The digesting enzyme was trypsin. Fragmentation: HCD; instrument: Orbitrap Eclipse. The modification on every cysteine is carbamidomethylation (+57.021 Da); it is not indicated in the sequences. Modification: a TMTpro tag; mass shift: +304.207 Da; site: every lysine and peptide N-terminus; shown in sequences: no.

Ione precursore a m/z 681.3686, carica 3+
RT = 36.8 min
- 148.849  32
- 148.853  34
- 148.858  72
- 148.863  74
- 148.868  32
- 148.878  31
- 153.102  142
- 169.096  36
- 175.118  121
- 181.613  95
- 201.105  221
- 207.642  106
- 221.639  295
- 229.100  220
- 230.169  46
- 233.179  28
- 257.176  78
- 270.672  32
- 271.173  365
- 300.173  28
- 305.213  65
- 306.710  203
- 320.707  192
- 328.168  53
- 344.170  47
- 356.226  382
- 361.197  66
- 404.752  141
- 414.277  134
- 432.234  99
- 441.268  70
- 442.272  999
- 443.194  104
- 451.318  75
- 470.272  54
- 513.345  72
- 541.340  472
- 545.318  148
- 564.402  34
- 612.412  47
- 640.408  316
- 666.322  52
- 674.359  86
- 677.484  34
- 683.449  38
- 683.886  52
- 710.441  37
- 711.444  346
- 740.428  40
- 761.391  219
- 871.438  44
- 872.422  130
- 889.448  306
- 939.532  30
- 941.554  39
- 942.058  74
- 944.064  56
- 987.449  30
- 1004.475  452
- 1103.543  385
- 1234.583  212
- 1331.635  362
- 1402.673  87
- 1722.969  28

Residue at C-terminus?
Residue: arginine (R).

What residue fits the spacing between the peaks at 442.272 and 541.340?
Subtraction gives 99.068, which matches the residue mass of valine (V) (99.068).

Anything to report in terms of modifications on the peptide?
No, none to report.

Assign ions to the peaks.
* 175.12 = y1 +R
* 361.20 = y2 +W
* 432.23 = y3 +A
* 545.32 = y4 +L
* 674.36 = y5 +E
* 761.39 = y6 +S
* 889.45 = y7 +Q
* 1004.48 = y8 +D
* 1103.54 = y9 +V
* 1234.58 = y10 +M
* 1331.64 = y11 +P
* 666.32 = y11++
* 1402.67 = y12 +A
* 442.27 = b1 +H
* 221.64 = b1++
* 541.34 = b2 +V
* 271.17 = b2++
* 640.41 = b3 +V
* 320.71 = b3++
* 711.44 = b4 +A
* 356.23 = b4++
* 404.75 = b5++ +P
* 939.53 = b6 +M
* 470.27 = b6++
* 344.17 = y2-NH3
* 871.44 = y7-H2O
* 872.42 = y7-NH3
* 987.45 = y8-NH3
* 414.28 = a1
* 513.35 = a2
* 612.41 = a3
* 683.45 = a4
* 169.10 = internal AP
* 201.11 = internal PM-CO
* 229.10 = internal PM
* 328.17 = internal PMV
* 443.19 = internal PMVD
* 305.21 = cleaved tag

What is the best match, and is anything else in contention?
HVVAPMVDQSELAWR
ID confidence: good

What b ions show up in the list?
b1, b2, b3, b4, b5 and b6.

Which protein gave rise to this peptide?
tRNA-dihydrouridine(16/17) synthase [NAD(P)(+)]-like (DUS1L, Q6P1R4), residues 19 to 33.

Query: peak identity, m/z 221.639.
That peak, m/z 221.639, is b1++: the first residue (H), charge 2+.